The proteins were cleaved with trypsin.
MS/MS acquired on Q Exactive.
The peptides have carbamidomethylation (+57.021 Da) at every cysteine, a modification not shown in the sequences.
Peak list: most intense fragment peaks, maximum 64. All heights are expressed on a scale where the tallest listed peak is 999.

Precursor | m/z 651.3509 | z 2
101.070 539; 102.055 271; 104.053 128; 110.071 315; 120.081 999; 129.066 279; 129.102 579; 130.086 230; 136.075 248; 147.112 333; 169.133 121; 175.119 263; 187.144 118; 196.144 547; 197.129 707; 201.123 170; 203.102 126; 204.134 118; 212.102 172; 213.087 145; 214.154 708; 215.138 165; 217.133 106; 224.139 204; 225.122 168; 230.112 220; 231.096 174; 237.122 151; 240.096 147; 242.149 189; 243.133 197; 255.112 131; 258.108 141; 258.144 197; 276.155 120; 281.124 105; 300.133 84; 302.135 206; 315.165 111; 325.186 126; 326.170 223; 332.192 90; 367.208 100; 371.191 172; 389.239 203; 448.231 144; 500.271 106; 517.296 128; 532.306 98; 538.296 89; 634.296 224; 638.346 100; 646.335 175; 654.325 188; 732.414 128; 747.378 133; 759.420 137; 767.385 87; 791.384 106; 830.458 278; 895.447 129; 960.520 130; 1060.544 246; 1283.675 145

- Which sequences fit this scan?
  QLTEALEQLEK
Reliability: 0.99

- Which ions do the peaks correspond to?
  - y1, 147.112
- y2, 276.155
- y3, 389.239
- y4, 517.296
- y5, 646.335
- y6, 759.420
- y7, 830.458
- y9, 1060.544
- b2, 242.149
- y1-H2O, 129.102
- y1-NH3, 130.086
- y2-H2O, 258.144
- y4-NH3, 500.271
- b2-H2O, 224.139
- b2-NH3, 225.122
- b3-H2O, 325.186
- b3-NH3, 326.170
- b6-H2O, 638.346
- b7-H2O, 767.385
- b8-H2O, 895.447
- a1, 101.070
- a2, 214.154
- int. TEA, 302.135
- int. LEQ, 371.191
- E immonium, 102.055

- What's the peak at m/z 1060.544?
  Ion: y9. m/z: 1060.544. Corresponds to the last 9 residues (TEALEQLEK), charge 1+.